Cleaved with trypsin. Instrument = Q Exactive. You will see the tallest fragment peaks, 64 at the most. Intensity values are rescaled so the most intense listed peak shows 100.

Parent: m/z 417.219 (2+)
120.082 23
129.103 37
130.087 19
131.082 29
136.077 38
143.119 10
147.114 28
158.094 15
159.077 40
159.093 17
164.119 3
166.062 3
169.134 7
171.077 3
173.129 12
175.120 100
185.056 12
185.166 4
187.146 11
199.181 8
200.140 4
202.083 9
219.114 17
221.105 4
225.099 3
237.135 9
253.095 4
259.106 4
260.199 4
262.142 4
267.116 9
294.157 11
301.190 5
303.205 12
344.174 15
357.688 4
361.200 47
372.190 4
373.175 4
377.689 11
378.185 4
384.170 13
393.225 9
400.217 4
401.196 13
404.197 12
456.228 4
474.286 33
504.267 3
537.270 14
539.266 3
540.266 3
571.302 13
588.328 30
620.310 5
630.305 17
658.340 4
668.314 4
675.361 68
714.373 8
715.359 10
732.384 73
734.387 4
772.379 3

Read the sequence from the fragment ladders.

Neutral precursor mass: 832.423 Da, from m/z 417.219 at charge 2+.

y ladder, read from the C-terminal end, beginning with water plus a proton (19.018):
y1 175.120: +156.102 = R
y2 361.200: +186.080 = W
y3 474.286: +113.086 = L/I
y4 588.328: +114.042 = N
y5 675.361: +87.033 = S
y6 732.384: +57.023 = G
What is left from the last y ion to MH+: 101.05 = T

Peptide matched to the spectrum: TGSNLWR, computed mass 832.419 Da. The masses do not tell L from I, so that choice is not read from the ladders.

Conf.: 0.99
Peak assignments: y1+ at 175.120, y6+ at 732.384, y5+ at 675.361, y2+ at 361.200, b2+ at 159.077, y3+ at 474.286, y4+ at 588.328, a2+ at 131.082, Imm-W at 159.093, y2-NH3+ at 344.174, y1-NH3+ at 158.094, y4-NH3+ at 571.302, y6-NH3+ at 715.359, internal SN at 202.083, y6-H2O+ at 714.373, internal GSNL at 372.190, y5-NH3+ at 658.340, internal GSN at 259.106, y6-H2O++ at 357.688